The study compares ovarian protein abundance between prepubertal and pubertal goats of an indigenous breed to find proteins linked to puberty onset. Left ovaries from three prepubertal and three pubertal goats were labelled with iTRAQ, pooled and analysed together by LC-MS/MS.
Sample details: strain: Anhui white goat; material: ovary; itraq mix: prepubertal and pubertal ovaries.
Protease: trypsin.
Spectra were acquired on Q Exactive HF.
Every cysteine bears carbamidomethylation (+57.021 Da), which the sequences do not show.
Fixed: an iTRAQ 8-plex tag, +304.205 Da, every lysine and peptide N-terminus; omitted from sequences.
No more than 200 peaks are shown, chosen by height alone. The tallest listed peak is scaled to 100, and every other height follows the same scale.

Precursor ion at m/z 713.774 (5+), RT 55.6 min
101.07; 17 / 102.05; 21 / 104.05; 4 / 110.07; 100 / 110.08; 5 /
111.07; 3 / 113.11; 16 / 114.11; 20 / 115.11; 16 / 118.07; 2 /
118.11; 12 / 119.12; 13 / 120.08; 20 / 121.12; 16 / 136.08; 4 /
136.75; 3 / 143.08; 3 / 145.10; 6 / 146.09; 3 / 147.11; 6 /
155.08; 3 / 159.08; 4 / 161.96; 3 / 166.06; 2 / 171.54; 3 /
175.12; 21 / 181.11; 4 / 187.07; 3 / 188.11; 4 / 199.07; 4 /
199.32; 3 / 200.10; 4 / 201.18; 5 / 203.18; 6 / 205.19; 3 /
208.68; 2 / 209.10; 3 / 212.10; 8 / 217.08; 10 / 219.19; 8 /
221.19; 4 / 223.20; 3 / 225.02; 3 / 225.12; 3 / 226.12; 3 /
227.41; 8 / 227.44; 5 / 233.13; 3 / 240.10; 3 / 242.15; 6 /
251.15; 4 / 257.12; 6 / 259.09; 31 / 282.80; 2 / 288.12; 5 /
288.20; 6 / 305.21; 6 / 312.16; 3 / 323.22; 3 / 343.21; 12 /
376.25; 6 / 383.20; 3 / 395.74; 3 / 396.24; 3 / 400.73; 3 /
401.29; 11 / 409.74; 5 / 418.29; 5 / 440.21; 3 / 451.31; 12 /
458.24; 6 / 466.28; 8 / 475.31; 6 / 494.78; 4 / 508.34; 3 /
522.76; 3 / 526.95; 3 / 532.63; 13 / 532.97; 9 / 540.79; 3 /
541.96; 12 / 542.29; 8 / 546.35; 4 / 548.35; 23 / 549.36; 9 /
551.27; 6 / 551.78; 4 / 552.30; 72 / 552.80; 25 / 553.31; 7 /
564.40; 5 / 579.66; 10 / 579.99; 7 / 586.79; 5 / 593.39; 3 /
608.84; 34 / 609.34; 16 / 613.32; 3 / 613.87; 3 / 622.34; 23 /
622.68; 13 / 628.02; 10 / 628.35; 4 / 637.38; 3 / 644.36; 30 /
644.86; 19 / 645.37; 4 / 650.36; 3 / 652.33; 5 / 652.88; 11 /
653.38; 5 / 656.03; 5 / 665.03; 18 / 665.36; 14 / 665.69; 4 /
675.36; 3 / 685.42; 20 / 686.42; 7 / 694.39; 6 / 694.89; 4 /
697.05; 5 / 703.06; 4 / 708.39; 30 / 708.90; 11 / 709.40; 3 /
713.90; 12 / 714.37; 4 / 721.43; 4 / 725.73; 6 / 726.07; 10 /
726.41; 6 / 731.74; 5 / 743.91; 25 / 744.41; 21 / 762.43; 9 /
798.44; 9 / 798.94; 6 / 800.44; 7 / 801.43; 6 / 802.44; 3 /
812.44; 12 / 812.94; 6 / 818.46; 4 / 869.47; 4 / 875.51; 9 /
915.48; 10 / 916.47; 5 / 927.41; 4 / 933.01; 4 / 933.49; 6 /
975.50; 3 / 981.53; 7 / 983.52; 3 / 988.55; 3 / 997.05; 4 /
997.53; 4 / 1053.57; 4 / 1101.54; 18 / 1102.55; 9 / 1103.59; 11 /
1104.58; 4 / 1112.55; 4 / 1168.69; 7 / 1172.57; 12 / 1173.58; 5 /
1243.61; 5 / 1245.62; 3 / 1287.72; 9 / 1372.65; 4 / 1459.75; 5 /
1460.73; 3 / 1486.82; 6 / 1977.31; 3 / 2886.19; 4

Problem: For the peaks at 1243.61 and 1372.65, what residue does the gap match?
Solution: The observed gap, 129.04, agrees with the residue mass of glutamate (E), 129.04.

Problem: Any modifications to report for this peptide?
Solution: The answer is no.

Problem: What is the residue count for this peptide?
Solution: A total of 29 residues.

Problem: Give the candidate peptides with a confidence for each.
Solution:
* RVEELGDLAQAHIQQLSEAAGEDDHFLIR, probability 99%

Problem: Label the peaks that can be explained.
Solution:
* 101.07 = Imm-Q
* 102.05 = Imm-E
* 110.07 = Imm-H
* 111.07 = Imm-H isotope
* 113.11 = reporter
* 114.11 = reporter
* 115.11 = reporter
* 118.11 = reporter
* 119.12 = reporter
* 121.12 = reporter
* 143.08 = internal AA
* 159.08 = internal GE-CO
* 175.12 = y1
* 181.11 = internal AH-CO
* 187.07 = internal GE
* 199.07 = internal SE-H2O
* 200.10 = internal AQ
* 209.10 = internal AH
* 217.08 = internal SE
* 242.15 = internal IQ
* 257.12 = internal QQ
* 259.09 = internal EE
* 288.12 = internal SEA
* 288.20 = y2
* 343.21 = y5²⁺
* 400.73 = y6²⁺
* 401.29 = y3
* 409.74 = b4²⁺
* 458.24 = y7²⁺
* 466.28 = b5²⁺
* 494.78 = b6²⁺
* 522.76 = y8²⁺
* 541.96 = b12³⁺
* 542.29 = b12³⁺ isotope
* 548.35 = y4
* 549.36 = y4 isotope
* 551.27 = y9²⁺
* 552.30 = b7²⁺
* 552.80 = b7²⁺ isotope
* 553.31 = b7²⁺ 2nd isotope
* 579.66 = b13³⁺
* 579.99 = b13³⁺ isotope
* 586.79 = y10²⁺
* 608.84 = b8²⁺
* 609.34 = b8²⁺ isotope
* 622.34 = b14³⁺
* 622.68 = b14³⁺ isotope
* 644.36 = b9²⁺
* 644.86 = b9²⁺ isotope
* 645.37 = b9²⁺ 2nd isotope
* 665.03 = b15³⁺
* 665.36 = b15³⁺ isotope
* 685.42 = y5
* 686.42 = y5 isotope
* 708.39 = b10²⁺
* 708.90 = b10²⁺ isotope
* 709.40 = b10²⁺ 2nd isotope
* 731.74 = b17³⁺
* 743.91 = b11²⁺
* 744.41 = b11²⁺ isotope
* 798.44 = b19³⁺
* 800.44 = y6
* 801.43 = b4-NH3
* 802.44 = b4-NH3 isotope
* 812.44 = b12²⁺
* 812.94 = b12²⁺ isotope
* 818.46 = b4
* 915.48 = y7
* 916.47 = y7 isotope
* 933.01 = b14²⁺
* 997.05 = b15²⁺
* 1053.57 = b16²⁺
* 1101.54 = y9
* 1102.55 = y9 isotope
* 1103.59 = b7
* 1172.57 = y10
* 1173.58 = y10 isotope
* 1243.61 = y11
* 1287.72 = b9
* 1372.65 = y12
* 1486.82 = b11

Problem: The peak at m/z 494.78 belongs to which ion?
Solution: Assignment for m/z 494.78: b6²⁺, i.e. the first 6 residues (RVEELG), charge 2+.

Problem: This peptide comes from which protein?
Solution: RAB7A interacting MON1-CCZ1 complex subunit 1 (RIMOC1, A0A8C2P7W0), residues 11 to 39.

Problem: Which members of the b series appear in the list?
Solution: b4, b5, b6, b7, b8, b9, b10, b11, b12, b13, b14, b15, b16, b17 and b19.

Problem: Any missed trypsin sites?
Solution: Missed sites: 1, after R1.